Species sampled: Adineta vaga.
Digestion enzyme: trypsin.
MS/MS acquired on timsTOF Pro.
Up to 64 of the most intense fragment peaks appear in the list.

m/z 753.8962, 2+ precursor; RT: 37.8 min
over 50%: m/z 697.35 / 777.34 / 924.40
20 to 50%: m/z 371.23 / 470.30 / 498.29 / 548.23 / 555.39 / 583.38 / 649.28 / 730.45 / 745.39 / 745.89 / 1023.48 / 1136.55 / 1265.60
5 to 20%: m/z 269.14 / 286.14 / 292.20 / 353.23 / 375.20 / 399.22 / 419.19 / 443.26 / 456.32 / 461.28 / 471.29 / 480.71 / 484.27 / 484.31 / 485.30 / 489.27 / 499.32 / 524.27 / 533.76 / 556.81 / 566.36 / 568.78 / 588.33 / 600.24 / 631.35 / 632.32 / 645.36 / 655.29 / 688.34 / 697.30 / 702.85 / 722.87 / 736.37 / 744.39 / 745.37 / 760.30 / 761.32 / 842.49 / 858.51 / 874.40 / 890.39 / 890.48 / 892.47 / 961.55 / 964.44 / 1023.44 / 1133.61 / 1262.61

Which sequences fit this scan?
1. LKELVFQTEEDR (confidence 99%)

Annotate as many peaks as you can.
y3: 419.19
y4: 548.23
y5: 649.28
y6: 777.34
y7: 924.40
y8: 1023.48
y9: 1136.55
y9²⁺: 568.78
y10: 1265.60
y11²⁺: 697.35
b3: 371.23
b4: 484.31
b5: 583.38
b6: 730.45
b7: 858.51
y6-NH3: 760.30
y11-H2O²⁺: 688.34
b5-NH3: 566.36
a4: 456.32
a5: 555.39
precursor-NH3²⁺: 745.39
int(KELV): 470.30
int(ELVF): 489.27
precursor-NH3²⁺ M+1: 745.89

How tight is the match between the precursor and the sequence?
Error in ppm: +3.5 (calculated m/z 753.8936).

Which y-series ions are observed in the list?
y3, y4, y5, y6, y7, y8, y9, y10 and y11.